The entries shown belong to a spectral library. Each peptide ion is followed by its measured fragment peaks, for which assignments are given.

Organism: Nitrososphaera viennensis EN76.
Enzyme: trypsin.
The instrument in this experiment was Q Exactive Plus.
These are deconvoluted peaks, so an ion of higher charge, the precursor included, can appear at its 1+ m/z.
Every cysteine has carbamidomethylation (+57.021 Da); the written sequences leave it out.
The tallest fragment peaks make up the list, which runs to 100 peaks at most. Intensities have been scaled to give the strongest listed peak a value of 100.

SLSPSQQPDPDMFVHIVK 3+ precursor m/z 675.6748
```
[147.113, 8] y1
[157.097, 6] internal SP-CO
[173.129, 100] a2
[174.058, 1]
[185.092, 15] internal SP
[189.124, 2]
[201.123, 50] b2
[203.065, 2]
[213.087, 34] internal PD
[216.099, 7] internal SQ
[219.081, 1] internal DM-CO
[223.026, 1]
[223.157, 1] internal HI-CO
[237.133, 1] internal VH
[239.114, 2]
[240.098, 3]
[243.133, 2]
[246.181, 7] y2
[247.074, 4] internal DM
[251.150, 4] internal HI
[257.124, 6] internal QQ
[270.146, 1] b3-H2O
[288.155, 16] b3
[295.139, 8] internal PSQ-H2O
[313.150, 10] internal PSQ
[316.097, 2]
[329.191, 1]
[330.177, 7]
[344.156, 6] internal SQQ
[350.217, 5] internal VHI
[359.266, 6] y3
[371.735, 1] y6^2+
[382.173, 5]
[383.156, 2]
[384.203, 2] internal FVH
[400.184, 7] internal SPSQ
[413.214, 2]
[417.209, 6]
[425.166, 2] internal PDPD
[441.211, 23] internal PSQQ
[491.196, 2] internal PDMF
[493.202, 2]
[496.324, 15] y4
[510.231, 5]
[511.218, 2]
[528.240, 18]
[582.284, 1] b6-H2O
[590.258, 1]
[595.395, 9] y5
[623.302, 2]
[628.325, 1]
[649.833, 2]
[653.287, 8] internal PSQQPD
[704.854, 3] y12-NH3^2+
[710.345, 1] b7-H2O
[727.319, 4] internal PDMFVH
[728.335, 2]
[740.321, 6]
[742.462, 15] y6
[802.344, 1]
[840.404, 6]
[865.372, 1]
[873.501, 13] y7
[939.437, 6]
[988.531, 8] y8
[1052.496, 3]
[1085.581, 63] y9
[1088.607, 2]
[1151.563, 2]
[1237.676, 1]
[1297.666, 38] y11
[1299.661, 3]
[1408.689, 1] y12-NH3
[1425.721, 1] y12
[1737.865, 5] y15
```
Confidence: secure